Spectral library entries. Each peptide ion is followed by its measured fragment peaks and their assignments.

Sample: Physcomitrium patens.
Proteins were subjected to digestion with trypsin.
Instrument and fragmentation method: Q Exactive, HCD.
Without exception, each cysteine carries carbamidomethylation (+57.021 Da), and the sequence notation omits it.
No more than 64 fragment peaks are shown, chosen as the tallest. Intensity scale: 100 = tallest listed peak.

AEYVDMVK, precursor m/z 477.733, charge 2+
102.055; 24.28 immonium E
113.062; 5.88
119.049; 12.76
120.081; 19.18
121.078; 23.39
129.102; 15.16 y1-H2O
130.049; 8.31
130.086; 7.50 y1-NH3
131.062; 18.15
131.096; 10.13
132.080; 7.82
133.099; 8.77
135.054; 6.15
136.076; 40.99 immonium Y
137.073; 100.00
145.076; 12.38
145.111; 6.06
147.077; 15.43
147.112; 10.73 y1
149.107; 6.45
155.081; 10.71
161.085; 9.01
173.092; 55.08 a2
173.143; 11.10
175.119; 10.08
177.081; 6.62
179.107; 7.46
185.106; 5.98
189.081; 6.29
192.079; 7.92
193.076; 42.60
201.086; 19.04 b2
201.139; 22.92
201.174; 8.56
203.117; 19.51
207.091; 7.88
217.133; 8.99
219.112; 7.34
229.168; 5.97
231.111; 9.00
235.144; 9.06
237.138; 7.75
246.181; 6.97 y2
249.134; 6.90
251.083; 7.96
263.138; 10.33
273.172; 21.18
274.121; 5.98
277.166; 9.70
296.824; 5.87
304.143; 64.01
305.140; 25.05
325.145; 19.48
334.168; 8.35
335.163; 21.95
377.220; 7.40 y3
378.168; 13.99
492.246; 14.15 y4
538.260; 6.88
591.312; 6.40 y5
602.257; 8.15
603.254; 14.11
727.324; 7.18
754.380; 19.43 y6
Confidence in the match: high, 99%

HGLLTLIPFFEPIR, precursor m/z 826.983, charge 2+
100.611; 5.25
110.072; 85.01 immonium H
120.081; 4.58 immonium F
122.072; 4.30
136.969; 2.33
138.066; 3.49
150.066; 2.73
167.092; 10.63 a2
171.113; 1.95 internal GL
175.119; 11.79 y1
183.149; 2.09 internal IP-CO
195.088; 97.31 b2
201.123; 1.87
211.144; 1.88 internal IP
215.139; 2.29 internal LT
216.098; 1.89
217.134; 2.45
262.166; 2.64
280.176; 5.51 a3
290.128; 1.95
290.161; 46.44 b3-H2O
297.156; 1.98
308.171; 60.45 b3
310.212; 1.90 internal LLT-H2O
328.223; 2.30 internal LLT
367.233; 4.42
368.229; 8.36 y3-NH3
385.255; 24.74 y3
391.210; 2.24
392.200; 1.98 internal PFF
393.260; 9.62 a4
403.245; 1.88 b4-H2O
409.219; 2.38
421.255; 29.59 b4
480.320; 3.87
494.311; 2.11 a5
498.326; 2.75
504.292; 17.07 b5-H2O
505.305; 4.17
514.296; 3.08 y4
521.238; 4.35 internal PFFE
522.305; 13.29 b5
589.383; 3.10
607.392; 6.48 a6
617.378; 17.57 b6-H2O
635.388; 25.29 b6
661.369; 2.96 y5
720.476; 10.32 a7
730.459; 6.62 b7-H2O
748.474; 21.13 b7
808.443; 3.82 y6
817.977; 12.01 parent-H2O++
888.459; 5.05 y7-NH3
895.417; 3.45
905.490; 100.00 y7
1008.505; 3.12
1018.575; 31.71 y8
1107.571; 2.25
1131.660; 27.73 y9
1232.704; 44.04 y10
1345.788; 35.86 y11
1458.872; 20.26 y12
1460.858; 3.24
1515.896; 22.62 y13
Confidence in the match: high, 99%

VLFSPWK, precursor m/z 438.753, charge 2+
119.222; 8.98
120.081; 14.50 immonium F
121.078; 14.15
128.766; 11.77
131.096; 13.68
138.842; 9.33
159.091; 37.11 immonium W
167.083; 14.22
185.165; 100.00 a2
207.090; 12.20
213.160; 28.64 b2
256.143; 22.44 internal PW-CO
273.173; 12.02
281.163; 25.00
284.138; 24.26 internal PW
381.175; 17.90
394.178; 13.62
429.672; 18.90
430.245; 67.38 y3
432.353; 11.97
486.557; 12.45
517.274; 14.64 y4
664.345; 35.72 y5
Confidence in the match: fairly high, 90%

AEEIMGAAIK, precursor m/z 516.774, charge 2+
101.071; 16.93
102.055; 33.91 immonium E
103.065; 10.33
120.081; 12.10
121.078; 60.64
129.102; 16.61 y1-H2O
130.086; 18.23 y1-NH3
136.076; 23.57
137.072; 21.03
147.113; 16.76 y1
149.107; 10.57
155.082; 29.05
158.092; 11.14
165.788; 10.11
173.092; 100.00 a2
175.119; 18.65
179.276; 9.22
183.148; 9.88
185.091; 22.05
185.128; 14.10
185.164; 12.85
189.099; 13.26
201.087; 75.34 b2
201.123; 16.46
201.174; 31.84
211.142; 15.45
213.159; 44.65
215.138; 41.53
243.133; 27.47
254.113; 26.12
269.143; 17.98
272.123; 17.86
277.618; 11.47
288.202; 77.20
314.170; 16.04
330.130; 15.69 b3
331.234; 17.36 y3
403.218; 18.41
420.449; 10.53
459.292; 37.06 y5
590.332; 47.41 y6
703.417; 30.47 y7
832.455; 45.04 y8
Confidence in the match: high, 99%

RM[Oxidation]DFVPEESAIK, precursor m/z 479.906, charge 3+
101.071; 7.48
102.055; 39.28 immonium E
120.072; 4.43
120.081; 100.00 immonium F
129.066; 8.02
129.102; 19.74 y1-H2O
130.086; 14.64 y1-NH3
136.076; 33.42
141.065; 4.62
147.113; 22.92 y1
161.070; 13.16
173.128; 4.36
181.097; 5.20
197.128; 60.50
199.107; 7.73
210.088; 6.21 b3++
215.139; 30.10
219.149; 40.04
225.123; 20.12
227.102; 13.82
231.112; 6.29
233.105; 55.71
243.133; 5.48
247.144; 37.72
247.180; 17.72
257.161; 8.39
258.143; 19.53
260.196; 4.21 y2
269.625; 33.59
275.171; 7.52
277.118; 4.73
292.129; 6.58
304.143; 4.82 b2
319.190; 9.83
341.218; 4.89
347.186; 10.12
354.165; 9.36
355.171; 20.32 b3-CH4SO
356.141; 11.51
378.697; 4.31
387.205; 46.36 y7++
403.198; 5.14
418.267; 9.51 y4
419.170; 55.47 b3
438.235; 18.41
486.218; 5.32
496.205; 11.76
502.241; 17.03 b4-CH4SO
514.211; 13.65 internal PEESA
547.307; 11.92 y5
566.238; 60.94 b4
573.311; 8.56
585.300; 7.85
586.306; 21.26
601.310; 9.88 b5-CH4SO
627.296; 5.80 internal PEESAI
637.309; 8.56 a5
665.307; 17.14 b5
676.352; 14.66 y6
697.339; 11.54
698.331; 5.41
714.341; 7.71
715.350; 16.38
773.404; 49.73 y7
Confidence in the match: high, 99%